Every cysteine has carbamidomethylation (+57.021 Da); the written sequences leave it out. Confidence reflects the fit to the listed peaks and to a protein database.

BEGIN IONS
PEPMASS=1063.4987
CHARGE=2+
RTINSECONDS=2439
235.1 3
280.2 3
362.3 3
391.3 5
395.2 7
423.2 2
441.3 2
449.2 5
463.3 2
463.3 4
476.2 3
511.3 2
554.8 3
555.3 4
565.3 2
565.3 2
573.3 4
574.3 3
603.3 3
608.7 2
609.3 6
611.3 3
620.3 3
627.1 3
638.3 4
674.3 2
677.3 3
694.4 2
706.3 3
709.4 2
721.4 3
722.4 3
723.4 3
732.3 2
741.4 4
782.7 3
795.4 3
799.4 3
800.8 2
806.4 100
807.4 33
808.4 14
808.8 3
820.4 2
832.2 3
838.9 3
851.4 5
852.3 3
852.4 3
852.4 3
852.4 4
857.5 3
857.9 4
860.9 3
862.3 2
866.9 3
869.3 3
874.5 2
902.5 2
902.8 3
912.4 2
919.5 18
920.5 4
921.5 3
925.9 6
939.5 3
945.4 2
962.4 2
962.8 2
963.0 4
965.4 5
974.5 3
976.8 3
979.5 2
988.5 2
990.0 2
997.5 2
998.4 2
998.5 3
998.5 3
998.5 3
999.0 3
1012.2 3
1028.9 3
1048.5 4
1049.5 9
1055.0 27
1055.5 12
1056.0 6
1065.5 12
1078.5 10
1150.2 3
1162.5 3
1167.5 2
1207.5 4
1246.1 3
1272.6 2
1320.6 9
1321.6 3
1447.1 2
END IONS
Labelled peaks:
- y3+ +KTN, 362.3
- y4+ +T, 463.3
- y6+ +MD, 709.4
- y7+ +P, 806.4
- y8+ +L, 919.5
- y9+ +E, 1048.5
- b4+, 423.2
- b6+ +GE, 609.3
- b7+ +I, 722.4
- b8+ +E, 851.4
- b9+ +N, 965.4
- b10+ +I, 1078.5
- b11+ +E, 1207.5
- b12+ +L, 1320.6
- y8-NH3+, 902.5
- a4+, 395.2
- a7+, 694.4
- parent-NH3++, 1055.5
- y7+ M+1, 807.4
- b8+ M+1, 852.3
- y8+ M+1, 920.5
- b12+ M+1, 1321.6
Sequence: FGAFGEIENIELPMDTKTN - strong, 90%
Molecular formula: C94H144N22O32S
Monoisotopic mass: 2125.0038 Da
Backbone bonds with an ion: 11 of 18
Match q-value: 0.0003
From protein: Heterogeneous nuclear ribonucleoprotein D-like (HNRNPDL, O14979)
Residues: 253-271
Neutral mass: 2124.983 Da
Cleavage: one end was not made by the enzyme
Order taken from the database: F1-F4, G5-E6, M14-D15, K17-N19

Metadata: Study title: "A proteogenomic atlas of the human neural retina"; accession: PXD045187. The origin of the sample is Homo sapiens. Retina homogenised, reduced/alkylated, in-solution digestion with trypsin, chymotrypsin or LysC+AspN; Evosep One C18 (30 samples/day), timsTOF Pro 2, positive mode dda-PASEF. Sample details: material: neural retina; clinical group: healthy (no visual impairment). The proteins had been digested by chymotrypsin. Acquisition was done on timsTOF Pro 2. Fragment masses are of low resolution, good to about 0.5 m/z.